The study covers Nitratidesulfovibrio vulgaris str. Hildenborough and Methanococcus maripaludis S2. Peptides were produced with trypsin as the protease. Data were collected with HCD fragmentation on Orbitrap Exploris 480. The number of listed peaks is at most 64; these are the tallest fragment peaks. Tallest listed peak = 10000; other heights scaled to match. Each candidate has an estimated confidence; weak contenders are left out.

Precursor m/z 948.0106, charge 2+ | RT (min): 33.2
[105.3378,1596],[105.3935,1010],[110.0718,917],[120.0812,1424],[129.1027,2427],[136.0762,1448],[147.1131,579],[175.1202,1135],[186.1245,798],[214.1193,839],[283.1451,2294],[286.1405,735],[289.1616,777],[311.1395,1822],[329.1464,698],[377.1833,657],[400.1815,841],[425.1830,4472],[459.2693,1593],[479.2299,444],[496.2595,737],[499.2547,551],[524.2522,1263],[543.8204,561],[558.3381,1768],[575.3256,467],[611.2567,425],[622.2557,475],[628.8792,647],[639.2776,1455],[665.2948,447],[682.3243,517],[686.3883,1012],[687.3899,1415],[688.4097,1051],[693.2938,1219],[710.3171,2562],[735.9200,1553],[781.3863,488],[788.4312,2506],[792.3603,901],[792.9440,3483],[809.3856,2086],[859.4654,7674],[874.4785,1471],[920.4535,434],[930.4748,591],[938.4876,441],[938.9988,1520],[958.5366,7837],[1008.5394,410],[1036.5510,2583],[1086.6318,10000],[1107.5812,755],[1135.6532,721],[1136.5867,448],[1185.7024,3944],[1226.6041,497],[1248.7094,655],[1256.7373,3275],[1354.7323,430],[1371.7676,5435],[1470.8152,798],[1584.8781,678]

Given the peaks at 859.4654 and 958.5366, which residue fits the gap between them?
The step is 99.0712; valine (V) has residue mass 99.0684 and matches it.

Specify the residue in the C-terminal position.
That is arginine (R).

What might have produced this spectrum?
FYNVDAVKVATEVGLGGR, 99%

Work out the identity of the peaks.
1086.6318 (y11), 958.5366 (y10), 859.4654 (y9), 1371.7676 (y14), 425.1830 (b3), 1185.7024 (y12), 792.9440 (y16^2), 1256.7373 (y13), 1036.5510 (b9), 710.3171 (b6), 788.4312 (y8), 283.1451 (a2), 809.3856 (b7), 311.1395 (b2), 558.3381 (y6), 459.2693 (y5), 735.9200 (y15^2), 938.9988 (parent-H2O^2), 874.4785 (y17^2), 639.2776 (b5), 136.0762 (Y immonium), 120.0812 (F immonium), 687.3899 (y7), 524.2522 (b4), 693.2938 (b6-NH3), 175.1202 (y1), 686.3883 (y14^2), 792.3603 (b7-NH3), 400.1815 (NVDA internal), 214.1193 (NV internal), 186.1245 (NV-CO internal), 289.1616 (y3), 1107.5812 (b10), 496.2595 (a4), 286.1405 (VDA internal), 329.1464 (NVD internal), 1584.8781 (y16), 377.1833 (YNV internal), 628.8792 (y13^2), 543.8204 (y11^2), 682.3243 (a6), 781.3863 (a7), 622.2557 (b5-NH3), 920.4535 (b8-NH3), 1354.7323 (y14-NH3)

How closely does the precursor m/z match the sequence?
The error is +6.2 ppm, given a calculated m/z of 948.0047.